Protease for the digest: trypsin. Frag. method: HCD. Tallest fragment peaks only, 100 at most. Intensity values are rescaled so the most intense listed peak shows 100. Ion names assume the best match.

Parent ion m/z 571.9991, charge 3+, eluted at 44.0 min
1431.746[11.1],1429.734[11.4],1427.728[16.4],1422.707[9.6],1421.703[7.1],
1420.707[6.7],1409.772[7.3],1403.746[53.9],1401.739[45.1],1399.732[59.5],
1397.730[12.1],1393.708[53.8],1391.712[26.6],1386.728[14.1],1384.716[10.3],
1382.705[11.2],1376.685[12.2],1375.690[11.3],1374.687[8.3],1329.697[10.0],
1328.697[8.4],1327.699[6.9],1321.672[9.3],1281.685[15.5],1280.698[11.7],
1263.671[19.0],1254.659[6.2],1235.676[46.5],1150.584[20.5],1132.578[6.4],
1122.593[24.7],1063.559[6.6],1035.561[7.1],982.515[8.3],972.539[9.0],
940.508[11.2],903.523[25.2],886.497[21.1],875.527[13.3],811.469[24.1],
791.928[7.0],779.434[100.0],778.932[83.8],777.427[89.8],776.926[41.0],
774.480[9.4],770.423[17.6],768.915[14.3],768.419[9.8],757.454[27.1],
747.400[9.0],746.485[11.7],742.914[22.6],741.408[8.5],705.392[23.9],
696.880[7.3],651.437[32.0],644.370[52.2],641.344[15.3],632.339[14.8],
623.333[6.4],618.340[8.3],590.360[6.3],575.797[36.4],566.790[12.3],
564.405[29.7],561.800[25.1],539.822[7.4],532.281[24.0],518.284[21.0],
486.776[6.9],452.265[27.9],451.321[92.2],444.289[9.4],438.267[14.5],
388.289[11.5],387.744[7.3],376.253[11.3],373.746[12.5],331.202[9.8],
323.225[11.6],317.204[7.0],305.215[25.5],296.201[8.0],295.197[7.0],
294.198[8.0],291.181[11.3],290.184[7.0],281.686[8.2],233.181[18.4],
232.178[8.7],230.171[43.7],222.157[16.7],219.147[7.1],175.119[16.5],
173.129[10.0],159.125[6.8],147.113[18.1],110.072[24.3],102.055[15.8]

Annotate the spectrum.
y1 +K(tmtpro) at 451.321; y2 +L at 564.405; y3 +S at 651.437; y4 +C(cam) at 811.469; y5 +E at 940.508; b2 +(tmtpro)-RE at 590.360; b3^2 +A at 331.202; b4 +L at 774.480; b4^2 at 387.744; b5 +E at 903.523; b5^2 at 452.265; b6 +C(cam) at 1063.559; b6^2 at 532.281; b7 +S at 1150.584; b7^2 at 575.797; b8 +L at 1263.671; b8^2 at 632.339; y8-18^2 at 618.340; b3-17 at 644.370; b4-17 at 757.454; b5-17 at 886.497; b7-18 at 1132.578; b7-18^2 at 566.790; b8-18^2 at 623.333; a4 at 746.485; a5 at 875.527; a6 at 1035.561; a7 at 1122.593; a8 at 1235.676; E immonium at 102.055; cleaved tag at 305.215

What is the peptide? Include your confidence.
(tmtpro)-REALEC(cam)SLK(tmtpro) [99%]

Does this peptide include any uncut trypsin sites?
The count is 1, after R1.

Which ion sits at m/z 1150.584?
The m/z 1150.584 peak is b7, meaning the first 7 residues (REALECS), charge 1+.

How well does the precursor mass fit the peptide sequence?
Theoretical m/z = 571.9986, thus error = +0.8 ppm.